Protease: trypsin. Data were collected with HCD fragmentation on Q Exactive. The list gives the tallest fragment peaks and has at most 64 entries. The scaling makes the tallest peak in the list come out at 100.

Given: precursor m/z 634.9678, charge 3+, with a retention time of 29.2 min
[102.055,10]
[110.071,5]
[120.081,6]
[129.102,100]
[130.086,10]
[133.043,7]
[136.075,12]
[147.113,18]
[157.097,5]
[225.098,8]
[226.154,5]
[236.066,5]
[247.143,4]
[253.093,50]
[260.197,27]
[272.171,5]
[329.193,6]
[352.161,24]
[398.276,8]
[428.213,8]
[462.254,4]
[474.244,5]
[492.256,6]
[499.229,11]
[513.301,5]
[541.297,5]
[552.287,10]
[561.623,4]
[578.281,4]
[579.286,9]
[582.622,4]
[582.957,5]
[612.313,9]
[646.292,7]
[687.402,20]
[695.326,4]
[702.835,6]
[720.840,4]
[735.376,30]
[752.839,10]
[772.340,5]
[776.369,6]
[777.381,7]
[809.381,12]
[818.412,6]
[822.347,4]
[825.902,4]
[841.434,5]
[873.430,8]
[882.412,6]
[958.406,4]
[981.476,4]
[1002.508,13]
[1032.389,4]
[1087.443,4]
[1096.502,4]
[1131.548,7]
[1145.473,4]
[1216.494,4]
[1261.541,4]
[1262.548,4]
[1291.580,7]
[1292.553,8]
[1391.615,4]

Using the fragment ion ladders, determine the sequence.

Precursor m/z 634.9678 at 3+ works out to 1901.882 Da neutral mass.

With water plus a proton (19.018) as the starting point, the y ladder from the C-terminus reads:
y1 147.113: +128.095 = K
y2 260.197: +113.084 = L/I
y4 462.254: +202.057 = a gap that fits D + S (order open)
y6 687.402: +225.148 = a gap that fits K + P (order open)
y(n) 1002.508: +315.106 = a gap that fits E + W (order open)
y(n) 1131.548: +129.040 = E
y(n) 1291.580: +160.032 = C(+57.02)
From the end of the y ladder to the whole peptide (MH+): 611.31 = an unread stretch

b series, read from the N-terminus, starting from a proton (1.007):
b2 253.093: +252.086 = a gap that fits D + H (order open)
b3 352.161: +99.068 = V
b4 499.229: +147.068 = F
b5 612.313: +113.084 = L/I
b6 772.340: +160.027 = C(+57.02)
b(n) 958.406: +186.066 = a gap that fits W, or A + D, or E + G (order open)
b(n) 1087.443: +129.037 = E
b(n) 1216.494: +129.051 = E

Between the cleavages of b 958.406 and y 1002.508, by the precursor mass: 57.02 = G

Putting the steps together: [252.086]VFLC(+57.02)EGEE[225.148][202.057]LK. This is not a full sequence. L = Leu or Ile.

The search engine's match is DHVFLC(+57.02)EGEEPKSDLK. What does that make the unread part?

- DH: calculated 252.086, observed 252.086
- PK: calculated 225.148, observed 225.148
- SD: calculated 202.059, observed 202.057
Its calculated mass is 1901.883 Da, and the precursor gives 1901.882.

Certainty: 99%
Matched peaks:
mz,ion
102.055,Imm-E
110.071,Imm-H
120.081,Imm-F
129.102,y1-H2O
130.086,y1-NH3
133.043,Imm-C(cam)
147.113,y1
225.098,a2
226.154,int. PK
247.143,int. VF
253.093,b2
260.197,y2
352.161,b3
428.213,int. PKSD
462.254,y4
499.229,b4
541.297,int. PKSDL
612.313,b5
646.292,y11++
687.402,y6
702.835,y12++
772.340,b6
776.369,y13++
822.347,b14++
825.902,y14++
958.406,b8
1002.508,y9
1087.443,b9
1131.548,y10
1216.494,b10
1291.580,y11
Apparently also in the isolation window: GVKIDKTDYM(+15.99)VGSYGPR, 3+, precursor 634.65. Ions: b2 157.097, y2 272.171, y3 329.193, b4 398.276, y4 492.256, b5 513.301, y5 579.286, y7 735.376, y8 882.412, y11 1261.541